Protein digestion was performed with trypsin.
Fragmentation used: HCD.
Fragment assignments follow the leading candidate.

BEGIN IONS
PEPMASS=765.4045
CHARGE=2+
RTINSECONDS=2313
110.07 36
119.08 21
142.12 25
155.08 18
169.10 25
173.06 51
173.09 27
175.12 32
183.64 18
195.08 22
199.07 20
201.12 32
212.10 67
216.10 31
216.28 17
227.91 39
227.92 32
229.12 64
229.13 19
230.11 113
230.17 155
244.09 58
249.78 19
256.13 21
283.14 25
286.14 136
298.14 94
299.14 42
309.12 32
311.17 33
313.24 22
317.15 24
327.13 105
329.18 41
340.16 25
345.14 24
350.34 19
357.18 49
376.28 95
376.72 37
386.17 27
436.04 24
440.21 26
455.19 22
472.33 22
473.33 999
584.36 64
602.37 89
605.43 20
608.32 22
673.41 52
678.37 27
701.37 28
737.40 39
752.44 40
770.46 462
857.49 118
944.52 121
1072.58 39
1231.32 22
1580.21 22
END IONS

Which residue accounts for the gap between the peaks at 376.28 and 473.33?
The gap is 97.05, which matches proline (P), residue mass 97.05.

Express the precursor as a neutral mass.
Result 1528.794 Da; calc: (m/z − 1.00728) × 2.

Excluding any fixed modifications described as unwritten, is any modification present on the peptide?
Yes, the peptide bears a TMT 6/10/11-plex tag on K13.

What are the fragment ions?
{"y1+ +K(+229.16)": 376.28, "y2+ +P": 473.33, "y3+ +E": 602.37, "y4+ +A": 673.41, "y5+ +P": 770.46, "y6+ +S": 857.49, "y7+ +S": 944.52, "y8+ +Q": 1072.58, "b2+ +ID": 229.12, "b3+ +G": 286.14, "b4+ +A": 357.18, "y3-H2O+": 584.36, "y5-H2O+": 752.44, "b5-H2O+": 440.21, "a2+": 201.12, "a4+": 329.18, "internal-AT-H2O": 155.08, "internal-PA": 169.10, "internal-DG": 173.06, "internal-AT": 173.09, "internal-TQ-H2O": 212.10, "internal-QS": 216.10, "internal-TQ": 230.11, "internal-DGA": 244.09, "internal-SPA": 256.13, "internal-PAE": 298.14, "internal-TQS-H2O": 299.14, "internal-TQS": 317.15, "internal-DGAT": 345.14, "whole tag": 230.17}

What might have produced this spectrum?
* IDGATQSSPAEPK(+229.16) (confidence 0.99)